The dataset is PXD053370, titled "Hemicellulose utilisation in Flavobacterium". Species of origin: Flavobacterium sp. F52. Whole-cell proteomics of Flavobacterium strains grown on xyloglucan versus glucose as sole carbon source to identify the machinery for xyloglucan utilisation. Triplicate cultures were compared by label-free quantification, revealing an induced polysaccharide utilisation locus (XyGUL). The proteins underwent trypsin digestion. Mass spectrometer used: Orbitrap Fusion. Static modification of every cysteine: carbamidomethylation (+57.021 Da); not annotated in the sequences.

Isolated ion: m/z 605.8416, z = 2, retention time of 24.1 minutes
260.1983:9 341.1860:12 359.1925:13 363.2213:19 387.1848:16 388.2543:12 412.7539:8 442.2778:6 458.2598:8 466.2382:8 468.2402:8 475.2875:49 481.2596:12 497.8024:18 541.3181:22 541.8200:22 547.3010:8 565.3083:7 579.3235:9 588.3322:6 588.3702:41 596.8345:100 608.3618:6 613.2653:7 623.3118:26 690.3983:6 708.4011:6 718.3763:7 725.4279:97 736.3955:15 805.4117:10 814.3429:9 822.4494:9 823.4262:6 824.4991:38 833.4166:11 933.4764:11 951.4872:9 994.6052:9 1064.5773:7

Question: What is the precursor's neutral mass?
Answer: 1209.669 Da, obtained as 2 × (m/z − 1.00728).

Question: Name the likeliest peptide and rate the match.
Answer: ESGLVHISQLK (99%)

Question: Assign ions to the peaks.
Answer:
ion	m/z
y2	260.20
a4	359.19
y6(2+)	363.22
b4	387.18
y3	388.25
y7(2+)	412.75
y4-17	458.26
int(HISQ)	466.24
b5-18	468.24
y4	475.29
y9(2+)	497.80
y10(2+)	541.32
y10(2+) M+1	541.82
y5	588.37
p-18(2+)	596.83
b6	623.31
y6-17	708.40
b7-18	718.38
y6	725.43
b7	736.40
b8-18	805.41
b8	823.43
y7	824.50
b9-18	933.48
b9	951.49
y9	994.61
b10	1064.58

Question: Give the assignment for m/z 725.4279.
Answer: m/z 725.4279 corresponds to y6, i.e. the last 6 residues (HISQLK), charge 1+.

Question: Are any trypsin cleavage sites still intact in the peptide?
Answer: No, none.

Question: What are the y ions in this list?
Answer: y2, y3, y4, y5, y6, y7, y9 and y10.